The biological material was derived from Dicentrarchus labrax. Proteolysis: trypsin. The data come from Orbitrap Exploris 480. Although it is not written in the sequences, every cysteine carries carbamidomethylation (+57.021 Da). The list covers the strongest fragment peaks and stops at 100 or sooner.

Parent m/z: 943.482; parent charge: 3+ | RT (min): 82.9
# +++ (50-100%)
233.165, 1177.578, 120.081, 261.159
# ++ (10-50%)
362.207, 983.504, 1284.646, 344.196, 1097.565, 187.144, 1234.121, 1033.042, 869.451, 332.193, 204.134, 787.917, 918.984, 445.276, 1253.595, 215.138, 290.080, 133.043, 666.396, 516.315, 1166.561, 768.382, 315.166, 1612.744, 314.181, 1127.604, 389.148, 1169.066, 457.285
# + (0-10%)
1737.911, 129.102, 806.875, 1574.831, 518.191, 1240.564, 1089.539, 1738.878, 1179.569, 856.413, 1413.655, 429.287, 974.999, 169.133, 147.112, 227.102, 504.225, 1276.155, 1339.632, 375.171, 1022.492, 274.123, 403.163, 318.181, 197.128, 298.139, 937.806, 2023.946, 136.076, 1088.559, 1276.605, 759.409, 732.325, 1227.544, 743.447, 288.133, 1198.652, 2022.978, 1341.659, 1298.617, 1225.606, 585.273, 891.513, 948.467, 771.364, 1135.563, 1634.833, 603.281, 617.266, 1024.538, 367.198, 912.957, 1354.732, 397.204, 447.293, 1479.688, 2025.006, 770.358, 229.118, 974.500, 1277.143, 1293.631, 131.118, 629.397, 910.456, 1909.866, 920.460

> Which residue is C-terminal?
It is lysine (K).

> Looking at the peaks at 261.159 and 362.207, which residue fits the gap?
Taking the difference yields 101.048, in agreement with threonine (T), residue mass 101.048.

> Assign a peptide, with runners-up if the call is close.
FLTLCEVEVYGYRAPTGENLALQGK, 99%

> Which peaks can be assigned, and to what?
147.112 (y(1)), 204.134 (y(2)), 332.193 (y(3)), 445.276 (y(4)), 516.315 (y(5)), 629.397 (y(6)), 743.447 (y(7)), 1127.604 (y(11)), 1198.652 (y(12)), 1354.732 (y(13)), 759.409 (y(14) 2+), 1574.831 (y(15)), 787.917 (y(15) 2+), 1737.911 (y(16)), 869.451 (y(16) 2+), 918.984 (y(17) 2+), 983.504 (y(18) 2+), 1033.042 (y(19) 2+), 1097.565 (y(20) 2+), 1177.578 (y(21) 2+), 1234.121 (y(22) 2+), 1284.646 (y(23) 2+), 261.159 (b(2)), 362.207 (b(3)), 1341.659 (b(24) 2+), 129.102 (y(1)-H2O), 314.181 (y(3)-H2O), 315.166 (y(3)-NH3), 974.500 (y(18)-H2O 2+), 974.999 (y(18)-NH3 2+), 1024.538 (y(19)-NH3 2+), 1088.559 (y(20)-H2O 2+), 1169.066 (y(21)-NH3 2+), 1225.606 (y(22)-NH3 2+), 344.196 (b(3)-H2O), 457.285 (b(4)-H2O), 1293.631 (b(11)-H2O), 233.165 (a(2)), 937.806 (parent-NH3 3+), 187.144 (int LT-CO), 197.128 (int LT-H2O), 215.138 (int LT), 229.118 (int EV), 274.123 (int LC), 290.080 (int CE), 375.171 (int TLC), 389.148 (int CEV), 403.163 (int LCE), 518.191 (int CEVE), 120.081 (imm F), 133.043 (imm C(cam)), 136.076 (imm Y)

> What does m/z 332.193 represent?
Peak m/z 332.193 -> y(3): the last 3 residues (QGK), charge 1+.

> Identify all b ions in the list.
b2, b3 and b24.

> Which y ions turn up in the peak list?
y1, y2, y3, y4, y5, y6, y7, y11, y12, y13, y14, y15, y16, y17, y18, y19, y20, y21, y22 and y23.

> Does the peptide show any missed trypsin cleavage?
Yes; the enzyme missed 1, after R13.